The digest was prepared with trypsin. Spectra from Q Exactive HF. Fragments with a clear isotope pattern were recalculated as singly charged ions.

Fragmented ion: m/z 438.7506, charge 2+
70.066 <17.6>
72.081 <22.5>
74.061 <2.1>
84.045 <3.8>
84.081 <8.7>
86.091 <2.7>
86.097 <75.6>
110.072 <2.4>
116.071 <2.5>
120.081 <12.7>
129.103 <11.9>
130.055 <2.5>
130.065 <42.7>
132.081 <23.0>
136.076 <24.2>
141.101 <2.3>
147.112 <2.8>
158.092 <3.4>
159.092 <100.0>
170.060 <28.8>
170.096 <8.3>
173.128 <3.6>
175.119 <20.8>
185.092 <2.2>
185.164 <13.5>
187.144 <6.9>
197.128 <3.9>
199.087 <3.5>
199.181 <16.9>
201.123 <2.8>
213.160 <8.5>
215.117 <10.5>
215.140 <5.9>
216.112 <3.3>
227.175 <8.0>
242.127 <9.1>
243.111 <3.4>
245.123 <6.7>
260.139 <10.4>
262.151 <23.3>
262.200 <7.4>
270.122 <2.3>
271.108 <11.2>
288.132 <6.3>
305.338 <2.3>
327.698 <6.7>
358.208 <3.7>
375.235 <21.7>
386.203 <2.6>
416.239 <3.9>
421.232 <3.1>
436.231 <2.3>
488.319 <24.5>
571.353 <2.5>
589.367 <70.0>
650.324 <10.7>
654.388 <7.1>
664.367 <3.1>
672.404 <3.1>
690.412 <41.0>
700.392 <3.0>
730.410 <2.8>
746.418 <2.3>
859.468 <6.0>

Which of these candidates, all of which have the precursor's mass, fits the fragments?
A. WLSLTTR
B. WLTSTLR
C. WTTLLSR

The answer is C.

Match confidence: almost certain
Peaks accounted for: 74.061 -> T immonium | 86.097 -> L/I immonium | 158.092 -> y1-NH3 | 159.092 -> W immonium | 173.128 -> internal-LS-CO | 175.119 -> y1 | 187.144 -> internal-TL-CO | 197.128 -> internal-TL-H2O | 199.181 -> internal-LL-CO | 201.123 -> internal-LS | 215.140 -> internal-TL | 227.175 -> internal-LL | 245.123 -> y2-NH3 | 260.139 -> a2 | 262.151 -> y2 | 270.122 -> b2-H2O | 288.132 -> b2 | 358.208 -> y3-NH3 | 375.235 -> y3 | 488.319 -> y4 | 571.353 -> y5-H2O | 589.367 -> y5 | 672.404 -> y6-H2O | 690.412 -> y6